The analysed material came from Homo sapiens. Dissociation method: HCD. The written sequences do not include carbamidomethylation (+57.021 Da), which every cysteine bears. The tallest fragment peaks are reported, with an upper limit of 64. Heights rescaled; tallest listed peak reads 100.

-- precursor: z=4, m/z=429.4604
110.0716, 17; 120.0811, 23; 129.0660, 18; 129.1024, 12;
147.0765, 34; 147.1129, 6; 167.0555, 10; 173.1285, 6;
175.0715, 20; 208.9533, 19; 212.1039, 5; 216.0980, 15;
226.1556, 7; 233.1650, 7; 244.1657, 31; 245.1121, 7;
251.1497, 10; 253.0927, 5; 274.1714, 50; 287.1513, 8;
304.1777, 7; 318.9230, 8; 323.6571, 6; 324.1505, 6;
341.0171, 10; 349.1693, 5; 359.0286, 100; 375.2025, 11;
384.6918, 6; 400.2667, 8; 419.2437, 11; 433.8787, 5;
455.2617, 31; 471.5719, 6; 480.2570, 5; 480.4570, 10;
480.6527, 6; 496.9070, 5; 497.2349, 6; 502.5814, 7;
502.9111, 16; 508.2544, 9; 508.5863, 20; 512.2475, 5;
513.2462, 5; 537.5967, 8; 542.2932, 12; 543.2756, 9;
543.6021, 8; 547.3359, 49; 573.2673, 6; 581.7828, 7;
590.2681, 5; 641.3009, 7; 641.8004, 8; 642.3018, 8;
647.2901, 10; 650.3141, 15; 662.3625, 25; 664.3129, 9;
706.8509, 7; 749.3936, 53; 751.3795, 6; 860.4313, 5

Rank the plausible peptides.
SSQIHNNGQSDFRPK
Assignment confidence: 0.99

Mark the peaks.
- 749.3936: y6
- 274.1714: y4^2
- 547.3359: y4
- 147.0765: a2
- 244.1657: y2
- 662.3625: y5
- 120.0811: F immonium
- 175.0715: b2
- 110.0716: H immonium
- 216.0980: int. SQ
- 650.3141: y11^2
- 129.1024: y1-H2O
- 375.2025: y6^2
- 251.1497: int. IH
- 543.2756: y14^3
- 642.3018: y11-NH3^2 iso1
- 400.2667: y3
- 641.8004: y11-NH3^2
- 581.7828: y10^2
- 304.1777: int. FR
- 706.8509: y12^2
- 226.1556: y2-H2O
- 147.1129: y1
- 471.5719: y12^3
- 573.2673: y10-NH3^2
- 433.8787: y11^3
- 860.4313: y7-NH3

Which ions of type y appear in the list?
y1, y2, y3, y4, y5, y6, y10, y11, y12 and y14.